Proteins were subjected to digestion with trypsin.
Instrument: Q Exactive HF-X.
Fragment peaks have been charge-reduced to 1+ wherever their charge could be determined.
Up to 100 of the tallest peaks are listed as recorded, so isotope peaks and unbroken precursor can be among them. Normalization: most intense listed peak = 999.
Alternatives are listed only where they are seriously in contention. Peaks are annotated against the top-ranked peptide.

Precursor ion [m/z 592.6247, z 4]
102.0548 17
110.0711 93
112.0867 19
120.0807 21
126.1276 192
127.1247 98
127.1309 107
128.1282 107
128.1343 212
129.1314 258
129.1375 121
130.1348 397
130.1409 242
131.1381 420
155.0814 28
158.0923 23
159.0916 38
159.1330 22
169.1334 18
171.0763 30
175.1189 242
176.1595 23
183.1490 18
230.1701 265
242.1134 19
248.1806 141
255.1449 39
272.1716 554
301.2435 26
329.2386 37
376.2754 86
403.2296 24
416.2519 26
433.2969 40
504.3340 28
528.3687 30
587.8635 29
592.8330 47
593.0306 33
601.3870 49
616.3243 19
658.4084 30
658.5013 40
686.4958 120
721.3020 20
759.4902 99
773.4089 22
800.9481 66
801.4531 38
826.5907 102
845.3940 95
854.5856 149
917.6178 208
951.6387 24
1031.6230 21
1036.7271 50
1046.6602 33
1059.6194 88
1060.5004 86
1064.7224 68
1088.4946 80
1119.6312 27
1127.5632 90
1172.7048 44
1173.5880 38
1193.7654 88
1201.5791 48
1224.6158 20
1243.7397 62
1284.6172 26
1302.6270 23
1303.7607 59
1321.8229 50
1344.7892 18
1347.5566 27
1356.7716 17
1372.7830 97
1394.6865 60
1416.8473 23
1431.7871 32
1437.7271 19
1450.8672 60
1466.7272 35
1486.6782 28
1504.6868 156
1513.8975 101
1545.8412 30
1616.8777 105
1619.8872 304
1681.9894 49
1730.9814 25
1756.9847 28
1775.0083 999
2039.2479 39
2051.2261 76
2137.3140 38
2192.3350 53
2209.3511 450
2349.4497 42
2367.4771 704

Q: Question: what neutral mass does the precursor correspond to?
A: 2366.470 Da [(m/z − 1.00728) × 4].

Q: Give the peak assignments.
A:
376.2754,y1
917.6178,y4
1046.6602,y5
587.8635,y6²⁺
1303.7607,y7
1416.8473,y8
1513.8975,y9
1681.9894,y11
2039.2479,y12
329.2386,b1
686.4958,b2
854.5856,b4
951.6387,b5
1064.7224,b6
1193.7654,b7
1321.8229,b8
1450.8672,b9
301.2435,a1
658.5013,a2
826.5907,a4
1036.7271,a6
2367.4771,prec
102.0548,E immonium
230.1701,tag ion
126.1276,reporter
127.1247,reporter
127.1309,reporter
128.1282,reporter
128.1343,reporter
129.1314,reporter
129.1375,reporter
130.1348,reporter
130.1409,reporter
131.1381,reporter

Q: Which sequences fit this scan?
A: (+229.16)-VK(+229.16)PAPIEQEPSK(+229.16)K(+229.16)
Certainty: 99%

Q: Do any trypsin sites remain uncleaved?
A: Missed sites: 1, after K12.

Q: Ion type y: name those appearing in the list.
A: y1, y4, y5, y6, y7, y8, y9, y11 and y12.